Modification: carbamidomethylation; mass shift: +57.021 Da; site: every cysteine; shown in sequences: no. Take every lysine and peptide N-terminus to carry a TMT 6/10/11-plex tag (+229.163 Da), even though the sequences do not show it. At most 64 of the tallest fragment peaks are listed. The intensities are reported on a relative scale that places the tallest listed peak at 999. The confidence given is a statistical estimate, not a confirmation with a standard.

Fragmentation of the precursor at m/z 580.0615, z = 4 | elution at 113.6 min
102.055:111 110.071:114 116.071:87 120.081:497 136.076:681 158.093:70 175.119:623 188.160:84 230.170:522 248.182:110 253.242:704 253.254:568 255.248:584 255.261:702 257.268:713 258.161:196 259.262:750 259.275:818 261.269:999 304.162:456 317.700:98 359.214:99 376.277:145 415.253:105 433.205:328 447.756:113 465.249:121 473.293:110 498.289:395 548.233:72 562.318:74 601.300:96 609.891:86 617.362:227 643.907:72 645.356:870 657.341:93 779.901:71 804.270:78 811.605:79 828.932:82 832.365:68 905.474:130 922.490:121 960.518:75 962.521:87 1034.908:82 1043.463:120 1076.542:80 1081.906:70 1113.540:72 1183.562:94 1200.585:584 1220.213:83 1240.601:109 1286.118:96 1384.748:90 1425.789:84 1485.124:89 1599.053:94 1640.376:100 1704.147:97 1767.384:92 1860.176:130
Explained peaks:
y1: 175.119
y2: 304.162
y3: 433.205
y4: 548.233
y10^2: 779.901
b1: 359.214
b2^2: 258.161
b7: 1200.585
b8^2: 657.341
y1-NH3: 158.093
b2-NH3: 498.289
b3-NH3: 645.356
b7-NH3: 1183.562
imm. E: 102.055
imm. F: 120.081
imm. Y: 136.076
tag ion: 230.170
Match: ERFPYYDLVKDEER
Reliability: 0.99
Other contenders: -
Elemental formula: C100[13C]8H163N23[15N]2O31
Theoretical neutral mass: 2316.2156 Da
Precursor error: +0.6 ppm
Intensity explained: 37%
Bond coverage: 9 of 13
Source protein: Hypoxia up-regulated protein 1 (MGAL_10B092176A, A0A8B6D4X4)
Protein positions: 108-121
Organism: Mytilus galloprovincialis
Measured neutral mass: 2316.217 Da
Residues the ladder does not order: F3-P4, Y5-D7, V9-K10

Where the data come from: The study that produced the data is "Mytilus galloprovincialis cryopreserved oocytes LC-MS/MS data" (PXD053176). The biological material was derived from Mytilus galloprovincialis. Conditions of this sample: material: oocytes; multiplexed conditions: seawater control, DMSO 1.5 M, ethylene glycol 1.5 M, each cryoprotectant with flash freezing or monitored slow freezing; fraction: 4. Cleavage enzyme: trypsin. Instrument for these spectra: LTQ Orbitrap Elite.